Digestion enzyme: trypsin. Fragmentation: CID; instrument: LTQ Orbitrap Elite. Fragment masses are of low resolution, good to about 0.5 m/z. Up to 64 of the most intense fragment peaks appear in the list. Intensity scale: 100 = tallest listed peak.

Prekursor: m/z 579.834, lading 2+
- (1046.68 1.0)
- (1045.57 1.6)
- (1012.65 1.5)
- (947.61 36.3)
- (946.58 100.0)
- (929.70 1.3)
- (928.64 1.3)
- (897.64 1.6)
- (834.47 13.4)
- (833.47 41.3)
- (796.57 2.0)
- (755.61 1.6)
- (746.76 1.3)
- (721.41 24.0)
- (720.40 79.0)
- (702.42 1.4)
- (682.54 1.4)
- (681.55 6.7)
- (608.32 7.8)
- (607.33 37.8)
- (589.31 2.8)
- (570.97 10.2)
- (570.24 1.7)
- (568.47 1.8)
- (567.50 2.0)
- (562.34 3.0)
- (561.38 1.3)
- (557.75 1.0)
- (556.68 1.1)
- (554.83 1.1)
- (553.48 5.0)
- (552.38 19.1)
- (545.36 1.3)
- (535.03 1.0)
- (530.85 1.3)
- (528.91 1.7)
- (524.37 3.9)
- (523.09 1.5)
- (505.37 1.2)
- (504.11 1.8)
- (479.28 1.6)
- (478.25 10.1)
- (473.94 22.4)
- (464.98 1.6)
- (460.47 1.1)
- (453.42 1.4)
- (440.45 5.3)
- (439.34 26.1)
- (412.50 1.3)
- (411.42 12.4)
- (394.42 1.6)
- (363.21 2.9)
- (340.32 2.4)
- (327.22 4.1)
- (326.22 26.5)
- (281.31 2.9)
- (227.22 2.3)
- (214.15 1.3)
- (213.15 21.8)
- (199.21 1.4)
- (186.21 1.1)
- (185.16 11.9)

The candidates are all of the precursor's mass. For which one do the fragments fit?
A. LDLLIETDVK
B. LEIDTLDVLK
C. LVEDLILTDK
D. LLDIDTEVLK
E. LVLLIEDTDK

Answer: E
Matched b and y ion counts: 4 for A, 4 for B, 12 for C, 6 for D and 17 for E.

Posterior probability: 0.99
Assigned peaks: 185.16 = a2; 213.15 = b2; 326.22 = b3; 363.21 = y3; 411.42 = a4; 439.34 = b4; 440.45 = b4 13C; 473.94 = y8^2; 478.25 = y4; 479.28 = y4 13C; 524.37 = a5; 552.38 = b5; 553.48 = b5 13C; 570.97 = parent-H2O^2; 589.31 = y5-H2O; 607.33 = y5; 608.32 = y5 13C; 681.55 = b6; 682.54 = b6 13C; 720.40 = y6; 721.41 = y6 13C; 833.47 = y7; 834.47 = y7 13C; 946.58 = y8; 947.61 = y8 13C